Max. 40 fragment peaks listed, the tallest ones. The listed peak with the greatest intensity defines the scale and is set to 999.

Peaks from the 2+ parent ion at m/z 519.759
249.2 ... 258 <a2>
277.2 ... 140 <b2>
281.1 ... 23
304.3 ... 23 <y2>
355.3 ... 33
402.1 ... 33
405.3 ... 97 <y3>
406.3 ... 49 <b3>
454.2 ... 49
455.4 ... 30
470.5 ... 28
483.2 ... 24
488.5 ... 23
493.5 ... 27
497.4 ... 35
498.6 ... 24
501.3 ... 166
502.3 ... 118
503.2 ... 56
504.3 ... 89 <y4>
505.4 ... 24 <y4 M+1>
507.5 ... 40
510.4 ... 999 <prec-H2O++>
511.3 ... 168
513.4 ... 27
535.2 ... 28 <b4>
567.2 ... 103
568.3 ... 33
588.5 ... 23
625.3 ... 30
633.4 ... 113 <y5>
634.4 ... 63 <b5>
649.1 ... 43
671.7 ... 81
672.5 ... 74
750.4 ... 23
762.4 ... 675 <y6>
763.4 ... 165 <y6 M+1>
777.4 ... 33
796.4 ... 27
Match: YIEEVTER
Confidence: 0.99
Mods: none
Calculated monoisotopic mass: 1037.5029 Da
Intensity explained: 66%
Bond coverage: 5 of 7
Measured neutral mass: 1037.503 Da
Stretches of unproven order: Y1-I2, E7-R8

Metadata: Source species: Magallana gigas. The sample: material: gill mitochondria; extract: phosphoprotein-enriched mitochondrial proteins. The enzyme used for digestion was trypsin. Expect fragment mass errors of up to 0.5 m/z.